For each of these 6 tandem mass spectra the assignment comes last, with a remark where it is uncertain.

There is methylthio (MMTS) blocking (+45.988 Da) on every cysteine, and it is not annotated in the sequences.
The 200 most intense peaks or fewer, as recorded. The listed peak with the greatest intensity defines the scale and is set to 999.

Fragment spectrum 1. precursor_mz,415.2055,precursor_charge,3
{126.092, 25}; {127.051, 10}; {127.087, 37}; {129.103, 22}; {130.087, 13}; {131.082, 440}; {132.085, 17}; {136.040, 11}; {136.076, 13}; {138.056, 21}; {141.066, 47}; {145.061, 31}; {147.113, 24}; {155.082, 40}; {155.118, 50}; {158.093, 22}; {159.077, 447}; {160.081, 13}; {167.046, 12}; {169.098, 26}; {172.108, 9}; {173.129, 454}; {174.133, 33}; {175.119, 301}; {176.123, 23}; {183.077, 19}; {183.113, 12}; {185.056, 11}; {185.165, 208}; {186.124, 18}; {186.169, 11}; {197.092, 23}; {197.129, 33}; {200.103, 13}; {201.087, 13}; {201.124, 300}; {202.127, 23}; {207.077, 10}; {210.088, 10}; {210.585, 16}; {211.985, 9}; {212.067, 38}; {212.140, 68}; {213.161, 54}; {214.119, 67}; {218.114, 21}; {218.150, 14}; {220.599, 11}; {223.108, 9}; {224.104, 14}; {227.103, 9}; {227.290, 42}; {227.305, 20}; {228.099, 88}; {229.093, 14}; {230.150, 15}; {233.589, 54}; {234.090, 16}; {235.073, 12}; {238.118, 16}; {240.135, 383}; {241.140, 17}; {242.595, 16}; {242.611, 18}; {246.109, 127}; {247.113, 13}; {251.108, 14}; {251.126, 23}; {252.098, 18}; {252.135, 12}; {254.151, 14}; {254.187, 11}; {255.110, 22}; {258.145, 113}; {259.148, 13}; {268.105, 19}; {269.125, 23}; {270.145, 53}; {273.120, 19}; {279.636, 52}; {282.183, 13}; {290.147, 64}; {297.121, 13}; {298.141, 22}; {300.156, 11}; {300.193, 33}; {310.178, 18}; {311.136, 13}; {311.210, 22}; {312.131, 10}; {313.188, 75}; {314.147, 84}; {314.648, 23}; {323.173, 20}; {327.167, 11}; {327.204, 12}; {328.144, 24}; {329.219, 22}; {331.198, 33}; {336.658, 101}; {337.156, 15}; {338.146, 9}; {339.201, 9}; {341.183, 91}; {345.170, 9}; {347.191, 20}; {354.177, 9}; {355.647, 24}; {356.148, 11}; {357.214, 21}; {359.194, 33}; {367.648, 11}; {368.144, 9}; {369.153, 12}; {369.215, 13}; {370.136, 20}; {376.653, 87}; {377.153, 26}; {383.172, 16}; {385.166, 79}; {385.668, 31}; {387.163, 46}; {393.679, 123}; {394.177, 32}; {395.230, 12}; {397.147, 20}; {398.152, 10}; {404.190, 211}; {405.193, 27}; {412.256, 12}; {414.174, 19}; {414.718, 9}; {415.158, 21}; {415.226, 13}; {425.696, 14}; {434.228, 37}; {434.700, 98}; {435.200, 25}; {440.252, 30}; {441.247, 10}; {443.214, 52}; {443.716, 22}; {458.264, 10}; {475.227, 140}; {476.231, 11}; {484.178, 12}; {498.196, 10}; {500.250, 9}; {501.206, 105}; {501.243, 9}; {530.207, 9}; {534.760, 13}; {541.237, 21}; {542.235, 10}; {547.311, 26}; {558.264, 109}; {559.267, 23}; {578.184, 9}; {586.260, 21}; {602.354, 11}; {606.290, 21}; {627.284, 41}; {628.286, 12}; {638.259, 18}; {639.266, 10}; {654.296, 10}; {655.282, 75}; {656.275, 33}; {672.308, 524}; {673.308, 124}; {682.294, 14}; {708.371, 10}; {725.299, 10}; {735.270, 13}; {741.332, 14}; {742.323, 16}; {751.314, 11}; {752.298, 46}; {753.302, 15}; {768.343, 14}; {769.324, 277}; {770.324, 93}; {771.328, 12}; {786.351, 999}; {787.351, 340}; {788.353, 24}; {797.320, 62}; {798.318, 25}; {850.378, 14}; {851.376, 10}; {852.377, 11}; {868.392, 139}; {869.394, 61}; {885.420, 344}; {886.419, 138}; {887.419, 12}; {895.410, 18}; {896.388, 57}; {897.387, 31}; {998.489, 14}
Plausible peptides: unknown

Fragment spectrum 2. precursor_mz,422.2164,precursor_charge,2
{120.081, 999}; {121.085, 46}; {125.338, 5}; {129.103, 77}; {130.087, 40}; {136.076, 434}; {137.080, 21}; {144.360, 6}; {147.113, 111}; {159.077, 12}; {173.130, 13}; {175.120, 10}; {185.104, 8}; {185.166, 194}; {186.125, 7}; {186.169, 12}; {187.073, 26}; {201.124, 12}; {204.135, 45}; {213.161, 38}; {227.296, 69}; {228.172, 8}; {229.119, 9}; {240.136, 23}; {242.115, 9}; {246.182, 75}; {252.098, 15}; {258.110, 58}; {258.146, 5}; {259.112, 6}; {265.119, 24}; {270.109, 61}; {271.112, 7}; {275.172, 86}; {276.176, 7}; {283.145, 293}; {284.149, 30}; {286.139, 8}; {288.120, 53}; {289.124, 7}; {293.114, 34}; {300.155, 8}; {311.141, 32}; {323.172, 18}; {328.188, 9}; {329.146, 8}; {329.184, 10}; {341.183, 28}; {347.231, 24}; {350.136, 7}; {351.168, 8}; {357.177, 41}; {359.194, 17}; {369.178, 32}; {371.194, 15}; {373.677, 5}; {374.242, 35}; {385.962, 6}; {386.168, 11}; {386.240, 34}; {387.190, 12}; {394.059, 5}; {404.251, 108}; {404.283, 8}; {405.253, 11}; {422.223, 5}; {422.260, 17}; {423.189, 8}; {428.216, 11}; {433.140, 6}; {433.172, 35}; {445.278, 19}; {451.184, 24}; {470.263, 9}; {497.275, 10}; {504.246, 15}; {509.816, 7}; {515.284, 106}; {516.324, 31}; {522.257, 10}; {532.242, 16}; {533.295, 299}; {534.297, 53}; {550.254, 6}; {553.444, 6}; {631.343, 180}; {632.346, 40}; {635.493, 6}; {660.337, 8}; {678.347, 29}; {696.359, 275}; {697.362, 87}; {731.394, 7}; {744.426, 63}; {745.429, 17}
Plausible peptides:
1) FYEGTVK | probable
Theoretical neutral mass: 842.4174 Da; Mass error: +1.0 ppm; Cleavages seen: 6 of 6
Peaks accounted for: imm F at 120.081, imm Y at 136.076, y5 at 533.295, a2 at 283.145, y6 at 696.359, y1 at 147.113, y4 at 404.251, y5-H2O at 515.284, y6 isotope at 697.362, y1-H2O at 129.103, y2 at 246.182, EGT-H2O internal at 270.109, EGT internal at 288.120, y5 isotope at 534.297, imm F isotope at 121.085, y1-NH3 at 130.087, y4-H2O at 386.240, YE internal at 293.114, b2 at 311.141, a2 isotope at 284.149, y6-H2O at 678.347, EG internal at 187.073, YEGT internal at 451.184, YE-CO internal at 265.119, y3 at 347.231, imm Y isotope at 137.080, TV-CO internal at 173.130, TV internal at 201.124, EGTV internal at 387.190, GT internal at 159.077, y4 isotope at 405.253, y2-H2O at 228.172, EGT-H2O internal isotope at 271.112, YEG internal at 350.136, EGT internal isotope at 289.124, y5-H2O++ at 258.146

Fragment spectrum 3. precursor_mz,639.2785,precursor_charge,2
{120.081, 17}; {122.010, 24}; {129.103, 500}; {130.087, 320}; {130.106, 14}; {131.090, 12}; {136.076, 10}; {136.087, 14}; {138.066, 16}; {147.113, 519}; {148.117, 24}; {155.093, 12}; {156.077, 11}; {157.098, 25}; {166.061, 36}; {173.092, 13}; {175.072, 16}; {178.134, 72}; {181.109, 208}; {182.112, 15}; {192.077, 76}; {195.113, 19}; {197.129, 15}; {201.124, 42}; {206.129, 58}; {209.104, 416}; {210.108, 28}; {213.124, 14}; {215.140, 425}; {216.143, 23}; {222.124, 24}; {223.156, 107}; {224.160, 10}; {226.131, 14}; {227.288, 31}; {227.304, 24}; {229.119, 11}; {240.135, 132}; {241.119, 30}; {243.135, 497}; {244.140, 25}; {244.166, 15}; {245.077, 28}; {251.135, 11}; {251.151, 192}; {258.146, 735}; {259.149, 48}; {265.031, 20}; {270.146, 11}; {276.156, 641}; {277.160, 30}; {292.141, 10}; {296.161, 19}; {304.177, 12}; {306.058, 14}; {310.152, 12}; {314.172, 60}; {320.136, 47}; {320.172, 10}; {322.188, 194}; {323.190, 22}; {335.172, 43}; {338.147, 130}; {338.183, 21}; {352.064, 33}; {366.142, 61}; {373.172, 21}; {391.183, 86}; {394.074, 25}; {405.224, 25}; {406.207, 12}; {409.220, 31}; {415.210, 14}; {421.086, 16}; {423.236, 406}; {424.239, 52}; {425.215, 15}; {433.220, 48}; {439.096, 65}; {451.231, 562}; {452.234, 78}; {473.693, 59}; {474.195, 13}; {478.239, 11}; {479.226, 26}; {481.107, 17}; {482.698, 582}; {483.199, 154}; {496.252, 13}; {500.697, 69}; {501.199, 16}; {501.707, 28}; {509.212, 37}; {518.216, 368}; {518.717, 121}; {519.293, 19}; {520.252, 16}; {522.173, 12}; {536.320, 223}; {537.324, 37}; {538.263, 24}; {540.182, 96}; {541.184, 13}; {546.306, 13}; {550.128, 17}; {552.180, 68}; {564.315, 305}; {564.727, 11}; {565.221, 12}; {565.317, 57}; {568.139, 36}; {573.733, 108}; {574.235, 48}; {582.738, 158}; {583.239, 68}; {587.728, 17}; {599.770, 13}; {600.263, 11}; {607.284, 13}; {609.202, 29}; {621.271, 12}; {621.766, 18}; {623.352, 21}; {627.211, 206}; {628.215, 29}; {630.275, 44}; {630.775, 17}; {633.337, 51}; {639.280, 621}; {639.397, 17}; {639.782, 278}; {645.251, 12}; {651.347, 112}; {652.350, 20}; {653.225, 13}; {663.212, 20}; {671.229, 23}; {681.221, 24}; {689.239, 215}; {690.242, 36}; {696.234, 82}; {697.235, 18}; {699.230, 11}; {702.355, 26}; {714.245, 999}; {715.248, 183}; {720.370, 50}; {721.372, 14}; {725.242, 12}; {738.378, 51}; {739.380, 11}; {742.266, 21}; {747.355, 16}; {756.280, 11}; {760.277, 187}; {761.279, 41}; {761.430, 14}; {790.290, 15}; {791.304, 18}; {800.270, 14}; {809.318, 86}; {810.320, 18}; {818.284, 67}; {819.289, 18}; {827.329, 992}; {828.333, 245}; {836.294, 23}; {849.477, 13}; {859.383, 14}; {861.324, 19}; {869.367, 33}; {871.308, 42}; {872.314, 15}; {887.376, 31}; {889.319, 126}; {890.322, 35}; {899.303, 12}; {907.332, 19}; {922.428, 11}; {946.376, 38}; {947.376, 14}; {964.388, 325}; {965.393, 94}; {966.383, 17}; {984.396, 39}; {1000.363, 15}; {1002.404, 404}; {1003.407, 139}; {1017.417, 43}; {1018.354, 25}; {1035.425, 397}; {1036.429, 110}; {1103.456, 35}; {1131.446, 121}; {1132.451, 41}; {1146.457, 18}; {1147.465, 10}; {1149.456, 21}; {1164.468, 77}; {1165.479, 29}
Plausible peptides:
1) VSIFGFSCDEK | uncertain
Peaks accounted for: y2-H2O at 258.146, y2 at 276.156, parent++ at 639.280, y1 at 147.113, y1-H2O at 129.103, b9 at 1002.404, y1-NH3 at 130.087, parent++ isotope at 639.782, y5 at 627.211, b9 isotope at 1003.407, b10 at 1131.446, b6 at 651.347, y4 at 540.182, y3 at 391.183, b6-H2O at 633.337, b7 at 738.378, b7-H2O at 720.370, y2-H2O isotope at 259.149, parent-H2O++ at 630.275, b10 isotope at 1132.451, b9-H2O at 984.396, a10 at 1103.456, b8-H2O at 869.367, SCD internal at 352.064, b8 at 887.376, y2 isotope at 277.160, y5-H2O at 609.202, y5 isotope at 628.215, CDE internal at 394.074, y1 isotope at 148.117, a6 at 623.352, y3-H2O at 373.172, b6 isotope at 652.350, imm F at 120.081, parent-H2O++ isotope at 630.775, SCDE internal at 481.107, a8 at 859.383, y1-H2O isotope at 130.106, b7-H2O isotope at 721.372, y4 isotope at 541.184, y4-H2O at 522.173, y1-NH3 isotope at 131.090, b7 isotope at 739.380, y6-H2O at 756.280

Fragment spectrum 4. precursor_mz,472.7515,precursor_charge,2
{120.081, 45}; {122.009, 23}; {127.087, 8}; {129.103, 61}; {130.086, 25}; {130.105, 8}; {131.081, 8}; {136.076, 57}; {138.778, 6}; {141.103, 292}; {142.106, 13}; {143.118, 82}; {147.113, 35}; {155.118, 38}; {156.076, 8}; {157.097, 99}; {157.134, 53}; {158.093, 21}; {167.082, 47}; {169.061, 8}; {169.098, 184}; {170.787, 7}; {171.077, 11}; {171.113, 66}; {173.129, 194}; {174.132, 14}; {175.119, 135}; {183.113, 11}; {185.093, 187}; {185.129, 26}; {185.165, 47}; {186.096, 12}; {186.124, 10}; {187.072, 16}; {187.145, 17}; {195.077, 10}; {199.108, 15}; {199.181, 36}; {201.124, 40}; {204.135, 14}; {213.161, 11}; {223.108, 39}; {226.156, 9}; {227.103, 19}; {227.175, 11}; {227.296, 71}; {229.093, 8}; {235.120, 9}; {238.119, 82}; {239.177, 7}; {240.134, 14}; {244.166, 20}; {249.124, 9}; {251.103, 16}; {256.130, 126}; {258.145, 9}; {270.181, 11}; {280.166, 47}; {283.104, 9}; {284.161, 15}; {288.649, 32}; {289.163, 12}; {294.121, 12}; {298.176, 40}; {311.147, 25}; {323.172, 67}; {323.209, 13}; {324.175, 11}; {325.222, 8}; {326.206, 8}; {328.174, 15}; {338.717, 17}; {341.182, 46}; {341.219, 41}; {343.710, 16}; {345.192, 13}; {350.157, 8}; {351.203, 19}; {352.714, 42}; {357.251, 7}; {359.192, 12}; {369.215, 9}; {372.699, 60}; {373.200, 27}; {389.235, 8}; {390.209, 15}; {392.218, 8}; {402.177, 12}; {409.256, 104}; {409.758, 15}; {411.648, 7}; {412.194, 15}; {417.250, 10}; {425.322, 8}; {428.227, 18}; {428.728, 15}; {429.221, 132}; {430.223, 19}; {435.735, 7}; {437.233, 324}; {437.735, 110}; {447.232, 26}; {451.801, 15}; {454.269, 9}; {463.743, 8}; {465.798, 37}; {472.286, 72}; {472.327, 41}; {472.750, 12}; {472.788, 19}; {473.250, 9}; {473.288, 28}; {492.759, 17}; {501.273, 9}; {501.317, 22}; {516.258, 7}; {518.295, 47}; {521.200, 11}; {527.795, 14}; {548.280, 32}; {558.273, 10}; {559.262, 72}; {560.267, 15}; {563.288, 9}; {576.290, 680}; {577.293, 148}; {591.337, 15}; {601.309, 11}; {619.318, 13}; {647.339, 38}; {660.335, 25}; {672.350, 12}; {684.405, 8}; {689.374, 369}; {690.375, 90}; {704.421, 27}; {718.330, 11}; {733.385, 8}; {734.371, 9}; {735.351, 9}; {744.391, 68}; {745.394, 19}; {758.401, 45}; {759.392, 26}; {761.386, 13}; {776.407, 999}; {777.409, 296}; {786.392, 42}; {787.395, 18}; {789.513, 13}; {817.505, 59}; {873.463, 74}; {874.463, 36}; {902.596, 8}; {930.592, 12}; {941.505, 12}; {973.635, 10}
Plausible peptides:
1) APKMLDNR | uncertain
Peaks accounted for: y6 at 776.407, y7++ at 437.233, y6 isotope at 777.409, a2 at 141.103, b2 at 169.098, y1 at 175.119, y7++ isotope at 437.735, y7 at 873.463, b3-NH3 at 280.166, y6-H2O at 758.401, y7 isotope at 874.463, y6-NH3 at 759.392, y1-NH3 at 158.093, b4 at 428.227, a2 isotope at 142.106, y2 at 289.163, parent++ at 472.750, parent++ isotope at 473.250, parent-H2O++ at 463.743

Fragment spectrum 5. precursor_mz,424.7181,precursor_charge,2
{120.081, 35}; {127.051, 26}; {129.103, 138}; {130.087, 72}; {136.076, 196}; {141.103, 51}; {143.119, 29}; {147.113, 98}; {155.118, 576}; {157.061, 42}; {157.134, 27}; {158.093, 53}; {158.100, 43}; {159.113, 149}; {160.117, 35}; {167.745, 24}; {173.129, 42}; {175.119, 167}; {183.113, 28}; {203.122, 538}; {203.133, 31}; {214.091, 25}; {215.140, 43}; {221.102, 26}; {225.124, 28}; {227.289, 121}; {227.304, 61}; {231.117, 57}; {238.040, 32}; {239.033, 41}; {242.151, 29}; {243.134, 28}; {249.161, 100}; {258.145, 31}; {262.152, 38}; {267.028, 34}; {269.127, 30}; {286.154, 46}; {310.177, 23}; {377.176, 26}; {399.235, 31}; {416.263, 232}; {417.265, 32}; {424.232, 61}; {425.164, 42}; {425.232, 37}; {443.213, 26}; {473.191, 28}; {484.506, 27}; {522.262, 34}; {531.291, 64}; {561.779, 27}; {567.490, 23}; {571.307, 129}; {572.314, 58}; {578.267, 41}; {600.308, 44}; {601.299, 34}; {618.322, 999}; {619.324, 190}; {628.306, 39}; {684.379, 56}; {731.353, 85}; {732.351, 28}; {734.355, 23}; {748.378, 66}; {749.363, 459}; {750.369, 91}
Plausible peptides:
1) VMSDLQR | probable
Theoretical neutral mass: 847.4222 Da; Mass error: -0.6 ppm; Cleavages seen: 5 of 6
Peaks accounted for: y5 at 618.322, a2 at 203.122, y6 at 749.363, y3 at 416.263, y5 isotope at 619.324, y1 at 175.119, y6 isotope at 750.369, y6-H2O at 731.353, y4 at 531.291, b2 at 231.117, y1-NH3 at 158.093, y2-NH3 at 286.154, y5-H2O at 600.308, y5-NH3 at 601.299, y3 isotope at 417.265, y3-NH3 at 399.235, LQ internal at 242.151, y6-H2O isotope at 732.351

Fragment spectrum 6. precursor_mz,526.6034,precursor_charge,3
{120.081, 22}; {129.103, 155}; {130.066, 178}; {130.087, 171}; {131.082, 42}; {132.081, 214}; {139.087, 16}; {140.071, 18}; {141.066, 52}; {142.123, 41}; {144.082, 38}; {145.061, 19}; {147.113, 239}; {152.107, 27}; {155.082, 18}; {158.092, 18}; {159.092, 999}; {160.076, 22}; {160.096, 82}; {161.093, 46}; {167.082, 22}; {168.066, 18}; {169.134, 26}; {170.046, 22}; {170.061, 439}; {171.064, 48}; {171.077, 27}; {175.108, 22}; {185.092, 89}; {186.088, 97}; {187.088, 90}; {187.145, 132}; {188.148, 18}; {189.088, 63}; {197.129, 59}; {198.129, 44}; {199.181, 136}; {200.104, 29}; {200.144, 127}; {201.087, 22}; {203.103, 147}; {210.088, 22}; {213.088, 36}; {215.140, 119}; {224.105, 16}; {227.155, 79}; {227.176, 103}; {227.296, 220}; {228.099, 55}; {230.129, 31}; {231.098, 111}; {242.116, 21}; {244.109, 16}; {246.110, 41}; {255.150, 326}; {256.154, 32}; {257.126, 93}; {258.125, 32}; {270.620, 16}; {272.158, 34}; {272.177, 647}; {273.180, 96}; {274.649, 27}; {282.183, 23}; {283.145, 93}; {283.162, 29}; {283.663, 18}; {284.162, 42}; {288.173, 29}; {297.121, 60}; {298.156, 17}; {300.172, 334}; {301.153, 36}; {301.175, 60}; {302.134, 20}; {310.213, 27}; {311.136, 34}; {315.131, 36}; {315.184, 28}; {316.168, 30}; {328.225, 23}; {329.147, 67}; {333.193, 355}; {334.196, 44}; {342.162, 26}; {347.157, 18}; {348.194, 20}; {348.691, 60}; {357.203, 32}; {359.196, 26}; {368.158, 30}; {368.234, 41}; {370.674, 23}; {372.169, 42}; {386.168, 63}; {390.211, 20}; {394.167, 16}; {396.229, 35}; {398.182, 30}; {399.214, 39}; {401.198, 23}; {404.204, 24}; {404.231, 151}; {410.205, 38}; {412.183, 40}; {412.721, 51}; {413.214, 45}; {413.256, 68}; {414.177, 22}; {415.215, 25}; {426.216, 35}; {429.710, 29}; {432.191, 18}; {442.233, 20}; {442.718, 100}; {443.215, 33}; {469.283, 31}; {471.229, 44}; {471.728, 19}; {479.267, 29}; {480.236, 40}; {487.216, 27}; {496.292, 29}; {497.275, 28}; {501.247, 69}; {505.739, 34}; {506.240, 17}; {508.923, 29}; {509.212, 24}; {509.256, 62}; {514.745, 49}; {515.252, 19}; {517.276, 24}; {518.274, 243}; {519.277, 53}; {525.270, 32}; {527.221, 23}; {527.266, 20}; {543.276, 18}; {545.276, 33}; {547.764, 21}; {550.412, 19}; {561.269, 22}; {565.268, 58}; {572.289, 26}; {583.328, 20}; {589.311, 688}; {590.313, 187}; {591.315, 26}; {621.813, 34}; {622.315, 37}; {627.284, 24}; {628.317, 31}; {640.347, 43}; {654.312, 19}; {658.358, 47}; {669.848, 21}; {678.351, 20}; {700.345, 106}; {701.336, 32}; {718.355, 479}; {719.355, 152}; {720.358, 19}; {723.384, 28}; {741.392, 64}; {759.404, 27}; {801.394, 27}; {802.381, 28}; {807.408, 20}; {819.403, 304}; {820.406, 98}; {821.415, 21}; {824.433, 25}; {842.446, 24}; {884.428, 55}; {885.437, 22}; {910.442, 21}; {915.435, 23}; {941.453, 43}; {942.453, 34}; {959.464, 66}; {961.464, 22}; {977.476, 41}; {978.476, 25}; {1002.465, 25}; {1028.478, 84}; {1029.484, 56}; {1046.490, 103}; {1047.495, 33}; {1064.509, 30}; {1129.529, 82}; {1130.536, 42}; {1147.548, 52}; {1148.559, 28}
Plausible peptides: not identified

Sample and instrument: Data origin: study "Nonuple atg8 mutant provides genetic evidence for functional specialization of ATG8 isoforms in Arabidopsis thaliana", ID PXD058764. The sample comes from Arabidopsis thaliana. The study tests whether the nine ATG8 isoforms of Arabidopsis thaliana have specialised functions, using a nonuple atg8 mutant complemented with single isoforms. Proximity labelling proteomics (TurboID fused to ATG8A or ATG8H, with TurboID alone as control) in seedlings under nitrogen starvation or control medium identifies isoform-specific interactors. Experimental condition: strain: Col-0; material: seedlings, 7-day-old; extract: streptavidin pull-down of biotinylated proteins, on-bead trypsin digest. Peptides were generated by digestion with trypsin. Tandem mass spectra were obtained on Orbitrap Exploris 480 by means of HCD fragmentation.